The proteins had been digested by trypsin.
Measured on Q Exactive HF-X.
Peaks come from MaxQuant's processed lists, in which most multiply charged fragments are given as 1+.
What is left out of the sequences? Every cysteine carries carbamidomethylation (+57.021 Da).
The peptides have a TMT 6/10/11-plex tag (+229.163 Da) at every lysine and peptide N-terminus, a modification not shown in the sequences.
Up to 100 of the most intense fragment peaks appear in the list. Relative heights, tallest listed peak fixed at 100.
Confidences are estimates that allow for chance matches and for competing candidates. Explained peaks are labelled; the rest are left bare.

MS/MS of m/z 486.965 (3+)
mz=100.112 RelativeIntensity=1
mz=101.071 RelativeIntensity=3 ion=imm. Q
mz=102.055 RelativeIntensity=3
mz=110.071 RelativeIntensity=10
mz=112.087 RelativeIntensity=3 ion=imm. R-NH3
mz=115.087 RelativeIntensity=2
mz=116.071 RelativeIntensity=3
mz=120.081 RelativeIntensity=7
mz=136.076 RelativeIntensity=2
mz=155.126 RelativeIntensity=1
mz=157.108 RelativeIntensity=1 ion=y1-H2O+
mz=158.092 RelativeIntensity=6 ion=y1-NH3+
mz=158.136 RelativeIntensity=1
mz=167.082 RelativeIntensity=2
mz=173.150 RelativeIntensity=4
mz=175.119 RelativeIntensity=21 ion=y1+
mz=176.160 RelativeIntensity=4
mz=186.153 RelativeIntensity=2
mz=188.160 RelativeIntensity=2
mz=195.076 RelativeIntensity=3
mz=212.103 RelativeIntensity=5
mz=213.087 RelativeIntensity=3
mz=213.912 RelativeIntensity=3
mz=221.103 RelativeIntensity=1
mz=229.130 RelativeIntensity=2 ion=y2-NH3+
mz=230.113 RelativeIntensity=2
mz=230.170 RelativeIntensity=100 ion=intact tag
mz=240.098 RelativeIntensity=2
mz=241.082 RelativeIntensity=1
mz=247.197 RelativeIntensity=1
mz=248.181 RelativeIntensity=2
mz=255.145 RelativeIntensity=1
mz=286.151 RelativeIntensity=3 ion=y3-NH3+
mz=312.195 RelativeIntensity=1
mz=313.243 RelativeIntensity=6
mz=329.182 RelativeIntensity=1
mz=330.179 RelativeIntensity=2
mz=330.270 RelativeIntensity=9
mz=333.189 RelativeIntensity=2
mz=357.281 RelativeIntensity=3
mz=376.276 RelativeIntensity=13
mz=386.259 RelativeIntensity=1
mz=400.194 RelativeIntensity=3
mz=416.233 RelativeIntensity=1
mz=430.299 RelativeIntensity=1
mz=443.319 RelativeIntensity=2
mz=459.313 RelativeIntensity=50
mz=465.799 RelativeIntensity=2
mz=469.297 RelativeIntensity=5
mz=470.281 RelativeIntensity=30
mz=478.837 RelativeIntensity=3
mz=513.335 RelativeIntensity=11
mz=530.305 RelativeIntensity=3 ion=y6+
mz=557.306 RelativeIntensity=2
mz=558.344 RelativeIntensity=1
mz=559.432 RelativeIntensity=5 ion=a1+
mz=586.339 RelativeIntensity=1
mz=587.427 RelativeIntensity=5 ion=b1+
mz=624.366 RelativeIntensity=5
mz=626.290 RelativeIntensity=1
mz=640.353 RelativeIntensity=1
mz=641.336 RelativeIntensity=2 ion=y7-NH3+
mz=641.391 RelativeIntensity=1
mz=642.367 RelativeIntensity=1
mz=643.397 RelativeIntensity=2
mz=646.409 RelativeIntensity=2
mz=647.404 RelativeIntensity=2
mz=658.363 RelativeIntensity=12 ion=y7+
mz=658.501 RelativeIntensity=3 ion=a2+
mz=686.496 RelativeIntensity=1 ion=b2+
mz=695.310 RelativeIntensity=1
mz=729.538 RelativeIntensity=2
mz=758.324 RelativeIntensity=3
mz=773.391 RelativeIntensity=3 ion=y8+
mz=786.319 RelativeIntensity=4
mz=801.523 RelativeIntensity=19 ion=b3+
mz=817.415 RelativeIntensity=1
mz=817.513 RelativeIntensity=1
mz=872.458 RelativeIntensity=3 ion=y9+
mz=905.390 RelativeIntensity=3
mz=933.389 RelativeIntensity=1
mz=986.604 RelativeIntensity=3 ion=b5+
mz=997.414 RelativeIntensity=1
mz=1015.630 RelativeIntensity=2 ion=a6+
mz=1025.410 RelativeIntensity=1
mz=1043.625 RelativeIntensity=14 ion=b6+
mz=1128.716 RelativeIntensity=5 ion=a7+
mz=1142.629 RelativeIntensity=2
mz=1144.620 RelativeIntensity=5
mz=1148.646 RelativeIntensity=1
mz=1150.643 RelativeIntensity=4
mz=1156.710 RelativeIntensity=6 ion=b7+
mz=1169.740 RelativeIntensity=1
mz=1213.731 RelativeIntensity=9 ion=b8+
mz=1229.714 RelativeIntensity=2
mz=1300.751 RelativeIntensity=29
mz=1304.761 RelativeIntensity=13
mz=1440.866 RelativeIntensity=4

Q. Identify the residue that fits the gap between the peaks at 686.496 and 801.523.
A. The spacing of 115.027 matches aspartate (D), whose residue mass is 115.027.

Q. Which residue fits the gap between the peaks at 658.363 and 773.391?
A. The observed gap, 115.028, agrees with the residue mass of aspartate (D), 115.027.

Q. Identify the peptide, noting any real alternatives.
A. KVDQGGLGAR (confidence 99%)